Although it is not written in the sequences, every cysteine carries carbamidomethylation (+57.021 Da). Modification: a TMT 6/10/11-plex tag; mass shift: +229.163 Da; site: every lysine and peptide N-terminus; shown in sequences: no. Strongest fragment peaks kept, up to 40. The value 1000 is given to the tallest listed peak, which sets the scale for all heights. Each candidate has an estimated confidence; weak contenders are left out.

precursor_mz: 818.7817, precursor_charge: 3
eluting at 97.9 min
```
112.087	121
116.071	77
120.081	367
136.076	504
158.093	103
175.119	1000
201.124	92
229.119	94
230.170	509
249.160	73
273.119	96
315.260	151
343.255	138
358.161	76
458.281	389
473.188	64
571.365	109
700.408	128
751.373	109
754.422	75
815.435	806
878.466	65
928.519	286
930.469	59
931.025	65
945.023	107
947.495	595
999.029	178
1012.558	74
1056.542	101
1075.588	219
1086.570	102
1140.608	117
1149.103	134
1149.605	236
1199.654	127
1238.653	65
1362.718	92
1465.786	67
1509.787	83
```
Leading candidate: IDLEDIFYLRPVGQYLDR
Posterior probability: 99%
Mods: only the fixed ones
Elemental formula: C111[13C]4H177N26[15N]O32
Protein: FAD-dependent thymidylate synthase (Synpcc7942_1044, Q31PE5)
Protein positions: 113-130
Annotation: 175.12 -> y1 +R; 751.37 -> y6; 947.50 -> y8 +PV; 999.03 -> y16++; 1056.54 -> y17++ +D; 343.26 -> b1 +I; 458.28 -> b2 +D; 571.37 -> b3 +L; 700.41 -> b4 +E; 815.44 -> b5 +D; 928.52 -> b6 +I; 1075.59 -> b7 +F; 1238.65 -> b8 +Y; 754.42 -> b10++ +LR; 945.02 -> b14++; 1140.61 -> b17++ +YLD; 158.09 -> y1-NH3; 273.12 -> y2-NH3; 930.47 -> y8-NH3; 1086.57 -> y9-NH3; 1199.65 -> y10-NH3; 1362.72 -> y11-NH3; 1509.79 -> y12-NH3; 315.26 -> a1; 201.12 -> int(DL-CO); 229.12 -> int(DL); 358.16 -> int(DLE); 473.19 -> int(DLED); 112.09 -> imm(R-NH3); 120.08 -> imm(F); 136.08 -> imm(Y); 230.17 -> intact tag

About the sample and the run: The origin of the sample is Synechococcus elongatus PCC 7942 = FACHB-805. Conditions of this sample: strain: PCC 7942; method: TMT labelling, nanoLC-MS/MS Q Exactive HF-X, HCD DDA; mixed conditions: uninduced, 2 h induced, 4 h induced degron system (3 replicates each). The sample was digested using trypsin.